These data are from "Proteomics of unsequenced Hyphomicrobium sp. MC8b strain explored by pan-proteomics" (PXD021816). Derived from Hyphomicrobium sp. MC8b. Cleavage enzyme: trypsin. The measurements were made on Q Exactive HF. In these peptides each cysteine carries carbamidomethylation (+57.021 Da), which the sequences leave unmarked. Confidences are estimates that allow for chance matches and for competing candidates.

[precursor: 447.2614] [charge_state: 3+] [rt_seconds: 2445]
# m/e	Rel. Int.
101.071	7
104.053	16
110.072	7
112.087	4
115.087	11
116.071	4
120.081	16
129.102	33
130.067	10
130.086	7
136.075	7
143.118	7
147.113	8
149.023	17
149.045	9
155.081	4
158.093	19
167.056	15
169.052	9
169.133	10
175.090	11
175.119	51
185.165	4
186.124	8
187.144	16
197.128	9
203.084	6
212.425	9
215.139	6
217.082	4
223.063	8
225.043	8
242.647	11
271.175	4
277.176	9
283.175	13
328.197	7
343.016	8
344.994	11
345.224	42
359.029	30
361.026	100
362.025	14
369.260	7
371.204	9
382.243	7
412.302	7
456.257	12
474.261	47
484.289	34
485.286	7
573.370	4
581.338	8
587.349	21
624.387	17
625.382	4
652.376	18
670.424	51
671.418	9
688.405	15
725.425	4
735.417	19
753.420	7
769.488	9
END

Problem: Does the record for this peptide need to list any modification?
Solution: No reportable modification.

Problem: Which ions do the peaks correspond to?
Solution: 175.12 -> y1; 345.22 -> y3; 474.26 -> y4; 587.35 -> y5; 369.26 -> b3; 484.29 -> b4; 242.65 -> b4(2+); 581.34 -> b5; 652.38 -> b6; 753.42 -> b7; 158.09 -> y1-NH3; 271.18 -> y2-NH3; 328.20 -> y3-NH3; 456.26 -> y4-H2O; 735.42 -> b7-H2O; 185.17 -> a2; 725.43 -> a7; 371.20 -> internal VRD; 112.09 -> R-NH3 immonium

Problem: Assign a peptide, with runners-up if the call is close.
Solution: LVRDPATLEGLR
Match probability: 0.99